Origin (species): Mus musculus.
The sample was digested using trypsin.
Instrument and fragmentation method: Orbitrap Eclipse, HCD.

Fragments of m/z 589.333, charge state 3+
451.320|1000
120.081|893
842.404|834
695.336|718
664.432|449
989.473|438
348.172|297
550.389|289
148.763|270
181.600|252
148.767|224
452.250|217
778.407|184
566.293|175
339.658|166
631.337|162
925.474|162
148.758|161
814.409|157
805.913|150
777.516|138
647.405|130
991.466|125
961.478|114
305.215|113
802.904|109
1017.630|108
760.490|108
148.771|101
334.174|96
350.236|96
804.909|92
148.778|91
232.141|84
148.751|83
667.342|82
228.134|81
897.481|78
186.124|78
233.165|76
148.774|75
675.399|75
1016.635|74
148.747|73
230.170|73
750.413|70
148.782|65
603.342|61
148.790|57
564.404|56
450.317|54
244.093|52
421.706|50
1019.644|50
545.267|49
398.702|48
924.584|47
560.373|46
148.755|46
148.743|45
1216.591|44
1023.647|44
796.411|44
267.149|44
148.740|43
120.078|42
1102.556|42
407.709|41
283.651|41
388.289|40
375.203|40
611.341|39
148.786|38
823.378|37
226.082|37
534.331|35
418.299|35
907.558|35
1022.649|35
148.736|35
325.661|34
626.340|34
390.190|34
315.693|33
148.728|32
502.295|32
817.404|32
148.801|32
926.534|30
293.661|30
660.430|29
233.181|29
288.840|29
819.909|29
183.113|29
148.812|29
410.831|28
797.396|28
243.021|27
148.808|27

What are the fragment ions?
120.081 (imm(F)) | 226.082 (internal NE-H2O) | 228.134 (internal LN) | 244.093 (internal NE) | 305.215 (tag ion) | 375.203 (internal FLN) | 451.320 (y1) | 452.250 (b1) | 502.295 (b2-CH4SO) | 550.389 (y2) | 566.293 (b2) | 631.337 (b3-CH4SO) | 647.405 (y3-NH3) | 664.432 (y3) | 667.342 (a3) | 695.336 (b3) | 760.490 (y4-NH3) | 777.516 (y4) | 778.407 (b4-CH4SO) | 814.409 (a4) | 842.404 (b4) | 907.558 (y5-NH3) | 924.584 (y5) | 925.474 (b5-CH4SO) | 961.478 (a5) | 989.473 (b5) | 1102.556 (b6) | 1216.591 (b7)

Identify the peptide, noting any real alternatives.
(+304.21)-M(+15.99)NEFFLNVK(+304.21) (confident, 99%)

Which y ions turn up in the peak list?
y1, y2, y3, y4 and y5.

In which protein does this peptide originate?
Cysteine--tRNA ligase, cytoplasmic (Cars1, Q9ER72), residues 542 to 550.